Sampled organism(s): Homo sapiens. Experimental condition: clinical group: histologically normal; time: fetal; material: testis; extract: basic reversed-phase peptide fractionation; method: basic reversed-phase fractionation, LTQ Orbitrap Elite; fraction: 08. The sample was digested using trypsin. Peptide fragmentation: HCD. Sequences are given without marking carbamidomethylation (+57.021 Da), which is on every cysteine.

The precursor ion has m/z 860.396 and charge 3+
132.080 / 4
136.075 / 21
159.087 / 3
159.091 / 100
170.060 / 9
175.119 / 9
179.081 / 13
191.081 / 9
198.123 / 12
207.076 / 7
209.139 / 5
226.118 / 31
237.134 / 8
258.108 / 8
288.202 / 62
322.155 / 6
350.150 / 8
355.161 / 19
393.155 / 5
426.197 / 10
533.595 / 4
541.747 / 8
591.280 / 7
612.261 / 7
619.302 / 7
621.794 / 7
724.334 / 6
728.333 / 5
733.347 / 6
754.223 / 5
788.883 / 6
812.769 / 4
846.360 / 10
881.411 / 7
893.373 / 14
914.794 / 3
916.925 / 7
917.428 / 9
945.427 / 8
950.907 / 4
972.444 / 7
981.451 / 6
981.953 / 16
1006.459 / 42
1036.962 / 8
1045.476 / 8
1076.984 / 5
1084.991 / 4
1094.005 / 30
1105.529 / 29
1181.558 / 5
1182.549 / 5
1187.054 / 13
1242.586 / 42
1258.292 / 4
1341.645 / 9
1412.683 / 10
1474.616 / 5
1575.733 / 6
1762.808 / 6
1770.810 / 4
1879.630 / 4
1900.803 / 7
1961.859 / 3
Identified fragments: y1 +R at 175.119; y2 +I at 288.202; y5 +SED at 619.302; y6 +N at 733.347; y7 +C at 893.373; y8 +L at 1006.459; y9 +V at 1105.529; y10 +H at 1242.586; y10(2+) at 621.794; y11 +V at 1341.645; y12 +A at 1412.683; y13 +Y at 1575.733; y15(2+) +GE at 881.411; y16(2+) +A at 916.925; y17(2+) +E at 981.451; y18(2+) +Q at 1045.476; y19(2+) +P at 1094.005; y20(2+) +W at 1187.054; b1 +[Carbamyl]-Y at 207.076; b2 +W at 393.155; b12 at 1474.616; y17-H2O(2+) at 972.444; y18-NH3(2+) at 1036.962; y19-H2O(2+) at 1084.991; a1 at 179.081; int PQ-CO at 198.123; int VH-CO at 209.139; int PQ at 226.118; int VH at 237.134; int QE at 258.108; int PQE at 355.161; int PQEA at 426.197; int PQEAGE at 612.261; imm. Y at 136.075; imm. W at 159.091; y16(2+) iso1 at 917.428
Best match: [Carbamyl]-YWPQEAGEYAVHVLCNSEDIR [99%]
Mods: carbamylation on the N-terminus
Calculated mass: 2578.1547 Da
Share of listed intensity explained: 78%
Bond coverage: 17 of 20
Observed mass: 2578.166 Da
Order taken from the database: G7-E8, S17-D19